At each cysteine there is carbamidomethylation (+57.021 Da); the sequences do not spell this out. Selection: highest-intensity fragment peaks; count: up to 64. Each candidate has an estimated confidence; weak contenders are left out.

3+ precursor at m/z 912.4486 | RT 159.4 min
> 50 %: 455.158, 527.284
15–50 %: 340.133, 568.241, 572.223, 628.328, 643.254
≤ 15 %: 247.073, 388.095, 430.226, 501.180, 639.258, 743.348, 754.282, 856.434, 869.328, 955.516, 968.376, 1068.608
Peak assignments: {"430.226": "y4", "527.284": "y5", "628.328": "y6", "743.348": "y7", "856.434": "y8", "955.516": "y9", "1068.608": "y10", "340.133": "b3", "455.158": "b4", "568.241": "b5", "247.073": "internal MD"}
Suggested sequence: [Gln->pyro-Glu]-QPMDLENPVSSVASQTLVLDTPPDAK
Chance of being right: 0.90
Elemental formula: C118H191N29O43S
Calculated mass: 2734.3371 Da
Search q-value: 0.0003
Protein match: Regulator of G-protein signaling 14 (Rgs14, P97492)
Taxon: Mus musculus
Residues the ladder does not order: Q1-M3, E6-T16, P23-K26

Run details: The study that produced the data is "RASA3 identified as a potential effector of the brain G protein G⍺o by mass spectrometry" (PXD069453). Material from Mus musculus was analysed. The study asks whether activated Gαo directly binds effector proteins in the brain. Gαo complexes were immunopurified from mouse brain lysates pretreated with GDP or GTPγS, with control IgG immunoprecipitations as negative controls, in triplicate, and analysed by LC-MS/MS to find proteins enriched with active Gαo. Conditions of this sample: material: whole brain lysate immunoprecipitate; treatment: anti-Gαo IP, GTPγS; dose: 100 µM nucleotide; extract: gel plug in-gel tryptic digest. Peptides were produced with trypsin as the protease. Data were collected on Q Exactive Plus.